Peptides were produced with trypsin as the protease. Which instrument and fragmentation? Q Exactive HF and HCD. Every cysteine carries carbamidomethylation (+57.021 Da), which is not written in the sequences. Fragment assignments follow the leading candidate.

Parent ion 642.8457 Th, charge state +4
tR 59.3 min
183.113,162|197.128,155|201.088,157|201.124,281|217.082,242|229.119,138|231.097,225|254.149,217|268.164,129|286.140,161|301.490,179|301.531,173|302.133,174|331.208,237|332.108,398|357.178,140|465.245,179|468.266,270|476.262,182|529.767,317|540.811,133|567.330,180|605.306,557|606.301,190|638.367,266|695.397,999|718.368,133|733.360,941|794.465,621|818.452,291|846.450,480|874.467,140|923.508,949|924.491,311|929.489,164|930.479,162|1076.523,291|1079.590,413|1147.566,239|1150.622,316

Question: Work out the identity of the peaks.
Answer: 331.208 y3 +GVR | 468.266 y4 +H | 567.330 y5 +V | 638.367 y6 +A | 695.397 y7 +G | 794.465 y8 +V | 923.508 y9 +E | 1079.590 y11 +GV | 1150.622 y12 +A | 476.262 b4 | 605.306 b5 +E | 733.360 b6 +Q | 846.450 b7 +L | 1076.523 b9 +TE | 1147.566 b10 +A | 929.489 b8-H2O | 930.479 b8-NH3 | 465.245 b8-H2O++ | 529.767 b9-H2O++ | 818.452 a7 | 183.113 VT-H2O internal | 201.088 AE internal | 201.124 VT internal | 229.119 VE internal | 231.097 TE internal | 286.140 GVE internal | 302.133 TAE internal | 357.178 AGVE internal

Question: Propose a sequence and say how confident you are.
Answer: RFTAEQLTEAVTAAGVEVGAVHGVR
Confidence: high, 99%

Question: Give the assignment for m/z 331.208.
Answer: The peak at m/z 331.208 is y3: the last 3 residues (GVR), charge 1+.